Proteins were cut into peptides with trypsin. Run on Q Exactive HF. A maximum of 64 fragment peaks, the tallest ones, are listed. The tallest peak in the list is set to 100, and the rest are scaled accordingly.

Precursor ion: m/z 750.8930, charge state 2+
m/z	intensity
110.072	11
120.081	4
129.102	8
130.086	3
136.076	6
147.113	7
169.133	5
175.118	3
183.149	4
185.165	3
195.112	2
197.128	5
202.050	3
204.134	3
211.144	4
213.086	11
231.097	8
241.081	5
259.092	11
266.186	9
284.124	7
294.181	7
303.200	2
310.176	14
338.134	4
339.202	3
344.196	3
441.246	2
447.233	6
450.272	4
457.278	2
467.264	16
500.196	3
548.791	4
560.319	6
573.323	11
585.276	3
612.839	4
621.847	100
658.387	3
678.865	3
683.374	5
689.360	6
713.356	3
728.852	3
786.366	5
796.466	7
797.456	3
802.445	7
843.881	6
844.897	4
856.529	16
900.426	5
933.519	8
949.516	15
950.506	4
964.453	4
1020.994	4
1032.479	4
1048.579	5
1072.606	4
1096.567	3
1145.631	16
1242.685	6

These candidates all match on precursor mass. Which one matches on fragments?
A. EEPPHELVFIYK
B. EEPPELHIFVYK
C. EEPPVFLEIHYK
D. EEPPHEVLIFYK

EEPPVFLEIHYK, labeled C. Count of matched b and y ions: 8 for A, 8 for B, 13 for C and 8 for D.

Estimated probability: 99%
Ions assigned:
147.11: y1 +K
310.18: y2 +Y
447.23: y3 +H
560.32: y4 +I
689.36: y5 +E
802.45: y6 +L
949.52: y7 +F
1048.58: y8 +V
1145.63: y9 +P
573.32: y9^2
1242.69: y10 +P
621.85: y10^2
259.09: b2 +EE
129.10: y1-H2O
130.09: y1-NH3
612.84: y10-H2O^2
241.08: b2-H2O
338.13: b3-H2O
231.10: a2
169.13: int. PV-CO
195.11: int. PP
197.13: int. PV
294.18: int. PPV
344.20: int. PVF
441.25: int. PPVF
457.28: int. PVFL
683.37: int. PPVFLE
110.07: Imm-H
120.08: Imm-F
136.08: Imm-Y